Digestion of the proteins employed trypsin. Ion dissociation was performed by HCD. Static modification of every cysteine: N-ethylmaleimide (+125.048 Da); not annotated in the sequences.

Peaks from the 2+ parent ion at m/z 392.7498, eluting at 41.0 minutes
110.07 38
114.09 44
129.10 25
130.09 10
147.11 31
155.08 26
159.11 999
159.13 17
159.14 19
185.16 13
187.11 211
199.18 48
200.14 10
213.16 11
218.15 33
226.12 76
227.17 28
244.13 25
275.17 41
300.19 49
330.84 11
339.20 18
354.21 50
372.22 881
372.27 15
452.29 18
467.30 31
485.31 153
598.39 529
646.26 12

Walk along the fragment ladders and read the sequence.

Taking the precursor at m/z 392.7498 with its charge of 2+, we get a neutral mass of 783.485 Da.

From a start of water plus a proton (19.018), the y ions read from the C-terminal end:
y1 147.11: +128.09 = K
y2 218.15: +71.04 = A
y3 275.17: +57.02 = G
y4 372.22: +97.05 = P
y5 485.31: +113.09 = L/I
y6 598.39: +113.08 = L/I
Difference between MH+ and the last y ion: 186.10 = tentatively S + V, order unknown

Take a proton (1.007) as the start and read the b series from the N-terminus:
b2 187.11: +186.10 = tentatively S + V, order unknown
b3 300.19: +113.08 = L/I

That gives {186.10}LLPGAK; these steps do not settle the rest. L = Leu or Ile.

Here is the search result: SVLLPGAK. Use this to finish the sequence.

SV weighs 186.100, for the gap of 186.10.
The whole peptide comes to 783.485 Da, against 783.485 measured.

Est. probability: 99%
Assigned peaks:
- y1, 147.11
- y2, 218.15
- y3, 275.17
- y4, 372.22
- y5, 485.31
- y6, 598.39
- b2, 187.11
- b3, 300.19
- y1-H2O, 129.10
- y1-NH3, 130.09
- y2-H2O, 200.14
- y4-H2O, 354.21
- a2, 159.11
- internal PG, 155.08
- internal VL-CO, 185.16
- internal LL-CO, 199.18
- internal VL, 213.16
- internal PGA, 226.12
- internal LL, 227.17
- internal LPGA, 339.20